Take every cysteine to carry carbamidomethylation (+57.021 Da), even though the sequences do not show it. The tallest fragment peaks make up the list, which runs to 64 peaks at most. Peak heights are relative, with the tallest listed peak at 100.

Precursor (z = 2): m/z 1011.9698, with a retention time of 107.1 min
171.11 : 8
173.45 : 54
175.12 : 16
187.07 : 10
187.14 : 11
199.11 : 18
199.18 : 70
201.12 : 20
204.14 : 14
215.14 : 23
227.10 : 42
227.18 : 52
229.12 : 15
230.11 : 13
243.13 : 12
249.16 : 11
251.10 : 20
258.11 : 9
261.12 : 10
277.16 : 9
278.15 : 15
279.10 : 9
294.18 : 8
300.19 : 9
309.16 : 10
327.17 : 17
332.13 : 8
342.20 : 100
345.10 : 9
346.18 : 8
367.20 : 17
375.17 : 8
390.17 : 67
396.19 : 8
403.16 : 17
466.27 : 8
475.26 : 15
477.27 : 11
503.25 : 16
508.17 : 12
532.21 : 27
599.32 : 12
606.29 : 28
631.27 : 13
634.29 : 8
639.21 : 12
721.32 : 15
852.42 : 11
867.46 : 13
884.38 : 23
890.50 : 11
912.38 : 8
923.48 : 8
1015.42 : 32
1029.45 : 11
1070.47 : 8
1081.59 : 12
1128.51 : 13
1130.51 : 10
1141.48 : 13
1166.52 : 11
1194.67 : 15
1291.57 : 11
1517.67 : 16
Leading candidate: LLDYPEYIMYDNDVMK selected as M+1 - fairly high, 90%
Modified residues: none
Molecular formula: C92H136N18O29S2
Monoisotopic mass: 2020.9162 Da
Measured neutral mass: 2021.925 Da (M+1 peak)
Fragment assignments: a_2 (199.18), b_2 (227.18), y_2-NH3 (261.12), y_2 (278.15), b_3 (342.20), internal DND (345.10), internal YPE (390.17), internal PEYI (503.25), internal YDND (508.17), y_5 (606.29), internal PEYIM (634.29), y_6 (721.32), y_7 (884.38), y_8 (1015.42), y_9 (1128.51), y_10 (1291.57), y_12 (1517.67)

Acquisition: Sample organism: Fusobacterium nucleatum subsp. nucleatum ATCC 23726. Experimental condition: strain: ATCC 23726; material: cells; genome: NZ_CP028109.1. The protein sample was treated with trypsin for digestion. Measured on Orbitrap Fusion (HCD).